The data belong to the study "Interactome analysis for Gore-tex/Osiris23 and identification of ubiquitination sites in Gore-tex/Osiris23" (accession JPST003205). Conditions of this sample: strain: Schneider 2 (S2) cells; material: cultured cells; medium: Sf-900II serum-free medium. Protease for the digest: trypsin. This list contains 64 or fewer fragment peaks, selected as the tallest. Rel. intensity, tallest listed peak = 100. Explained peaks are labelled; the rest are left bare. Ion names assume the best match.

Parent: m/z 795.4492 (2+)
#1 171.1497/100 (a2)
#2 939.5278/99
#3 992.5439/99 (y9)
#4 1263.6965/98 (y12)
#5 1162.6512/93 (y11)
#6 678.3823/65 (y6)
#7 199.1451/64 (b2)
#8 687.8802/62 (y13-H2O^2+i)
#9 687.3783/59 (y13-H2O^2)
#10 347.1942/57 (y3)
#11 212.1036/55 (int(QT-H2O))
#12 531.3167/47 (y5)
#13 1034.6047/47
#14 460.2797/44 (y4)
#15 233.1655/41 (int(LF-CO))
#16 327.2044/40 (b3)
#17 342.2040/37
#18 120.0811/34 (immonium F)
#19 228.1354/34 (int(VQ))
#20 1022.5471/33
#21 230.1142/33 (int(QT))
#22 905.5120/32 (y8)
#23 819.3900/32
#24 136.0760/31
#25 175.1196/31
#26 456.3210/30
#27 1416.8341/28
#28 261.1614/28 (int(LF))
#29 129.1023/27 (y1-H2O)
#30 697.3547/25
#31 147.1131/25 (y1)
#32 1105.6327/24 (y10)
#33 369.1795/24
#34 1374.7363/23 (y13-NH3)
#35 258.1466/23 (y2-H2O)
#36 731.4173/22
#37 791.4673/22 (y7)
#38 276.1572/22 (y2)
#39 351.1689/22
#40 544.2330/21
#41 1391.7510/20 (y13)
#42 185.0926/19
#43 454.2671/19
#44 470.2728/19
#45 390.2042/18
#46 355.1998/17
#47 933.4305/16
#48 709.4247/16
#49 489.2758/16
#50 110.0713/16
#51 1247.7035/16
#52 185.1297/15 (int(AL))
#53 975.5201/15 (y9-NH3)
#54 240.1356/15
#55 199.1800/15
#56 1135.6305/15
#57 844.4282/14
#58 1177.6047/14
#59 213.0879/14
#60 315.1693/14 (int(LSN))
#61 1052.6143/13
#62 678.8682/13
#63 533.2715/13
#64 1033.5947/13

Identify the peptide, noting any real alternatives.
VVQTGLSNLFALAEK [0.99]

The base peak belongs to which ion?
m/z 171.1497 is identified as a2, representing the first 2 residues (VV), charge 1+, minus CO.

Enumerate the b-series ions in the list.
b2 and b3.

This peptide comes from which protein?
Importin subunit alpha (Pen, P52295), residues 429 to 443.